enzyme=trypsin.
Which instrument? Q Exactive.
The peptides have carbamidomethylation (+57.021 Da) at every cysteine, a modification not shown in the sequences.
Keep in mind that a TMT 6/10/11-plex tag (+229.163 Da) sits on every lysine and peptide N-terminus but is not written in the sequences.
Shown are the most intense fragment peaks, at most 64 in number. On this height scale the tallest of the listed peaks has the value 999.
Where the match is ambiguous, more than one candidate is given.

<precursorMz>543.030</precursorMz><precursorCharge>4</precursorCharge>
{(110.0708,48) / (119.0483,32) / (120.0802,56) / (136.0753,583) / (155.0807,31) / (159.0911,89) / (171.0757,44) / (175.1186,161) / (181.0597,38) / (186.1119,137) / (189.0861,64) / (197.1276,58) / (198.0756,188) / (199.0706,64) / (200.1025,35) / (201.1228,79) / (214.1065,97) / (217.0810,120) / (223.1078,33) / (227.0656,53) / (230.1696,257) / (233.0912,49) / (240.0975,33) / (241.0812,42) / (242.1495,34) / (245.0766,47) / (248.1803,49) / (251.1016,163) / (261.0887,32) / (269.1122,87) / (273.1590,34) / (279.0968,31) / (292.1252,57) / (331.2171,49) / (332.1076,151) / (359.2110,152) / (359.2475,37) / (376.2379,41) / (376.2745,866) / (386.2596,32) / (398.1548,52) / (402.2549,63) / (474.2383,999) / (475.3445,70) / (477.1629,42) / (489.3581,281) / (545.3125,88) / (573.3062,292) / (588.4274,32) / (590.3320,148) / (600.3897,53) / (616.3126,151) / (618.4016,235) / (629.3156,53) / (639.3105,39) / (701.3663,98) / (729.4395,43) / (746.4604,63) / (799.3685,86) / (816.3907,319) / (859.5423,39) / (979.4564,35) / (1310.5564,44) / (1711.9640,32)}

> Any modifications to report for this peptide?
No, nothing to report.

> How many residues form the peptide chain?
The peptide has 14 residues.

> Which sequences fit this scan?
EDVQDYSEDLQEIK
Est. probability: 99%

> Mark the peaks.
474.2383 = b2 | 376.2745 = y1 | 136.0753 = imm(Y) | 816.3907 = b5 | 573.3062 = b3 | 489.3581 = y2 | 230.1696 = intact tag | 618.4016 = y3 | 251.1016 = int(YS) | 359.2110 = b1 | 332.1076 = int(SED) | 217.0810 = int(SE) | 701.3663 = b4 | 545.3125 = a3 | 799.3685 = b5-NH3 | 199.0706 = int(SE-H2O) | 189.0861 = int(SE-CO) | 746.4604 = y4 | 600.3897 = y3-H2O | 227.0656 = int(ED-H2O) | 233.0912 = int(YS-H2O) | 331.2171 = a1 | 245.0766 = int(ED) | 1310.5564 = b9 | 729.4395 = y4-NH3 | 859.5423 = y5 | 359.2475 = y1-NH3 | 979.4564 = b6 | 242.1495 = int(LQ) | 223.1078 = int(YS-CO) | 279.0968 = int(DY)

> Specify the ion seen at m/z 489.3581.
m/z 489.3581 is identified as y2, representing the last 2 residues (IK), charge 1+.